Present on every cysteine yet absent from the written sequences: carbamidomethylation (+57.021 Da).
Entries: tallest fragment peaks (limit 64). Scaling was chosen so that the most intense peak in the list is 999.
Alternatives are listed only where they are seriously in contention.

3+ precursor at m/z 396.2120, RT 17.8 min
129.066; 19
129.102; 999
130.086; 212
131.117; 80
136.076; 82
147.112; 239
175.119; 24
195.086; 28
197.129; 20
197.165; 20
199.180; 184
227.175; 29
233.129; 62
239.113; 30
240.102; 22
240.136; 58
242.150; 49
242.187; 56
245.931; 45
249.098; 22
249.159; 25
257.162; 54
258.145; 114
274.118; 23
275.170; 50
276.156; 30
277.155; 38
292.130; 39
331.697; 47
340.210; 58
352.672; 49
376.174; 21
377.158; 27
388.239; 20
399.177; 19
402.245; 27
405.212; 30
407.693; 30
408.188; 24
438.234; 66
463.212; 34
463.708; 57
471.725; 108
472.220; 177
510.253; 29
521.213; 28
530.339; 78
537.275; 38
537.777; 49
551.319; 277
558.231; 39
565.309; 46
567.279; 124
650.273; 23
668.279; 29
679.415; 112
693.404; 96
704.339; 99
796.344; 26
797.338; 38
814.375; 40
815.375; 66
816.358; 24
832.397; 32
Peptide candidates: {"LLQQHGSFEK": "confident"}
Modified residues: none; Formula: C53H83N15O16; Calculated mass: 1185.6142 Da; Precursor error: -0.0 ppm; Matched intensity: 58%; Backbone bonds with an ion: 8 of 9; Order not fixed by the main ion series: S7-F8
Fragment matches: 147.112: y1 | 276.156: y2 | 510.253: y4 | 567.279: y5 | 704.339: y6 | 352.672: y6++ | 832.397: y7 | 537.275: y9++ | 227.175: b2 | 129.102: y1-H2O | 130.086: y1-NH3 | 258.145: y2-H2O | 405.212: y3-H2O | 814.375: y7-H2O | 815.375: y7-NH3 | 407.693: y7-H2O++ | 408.188: y7-NH3++ | 471.725: y8-H2O++ | 472.220: y8-NH3++ | 199.180: a2 | 274.118: internal-GSF-H2O | 292.130: internal-GSF | 537.777: y9++ isotope

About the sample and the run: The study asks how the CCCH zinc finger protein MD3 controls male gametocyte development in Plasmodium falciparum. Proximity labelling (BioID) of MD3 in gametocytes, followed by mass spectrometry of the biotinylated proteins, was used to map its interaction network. Digestion was done with trypsin. The fragments were produced by HCD.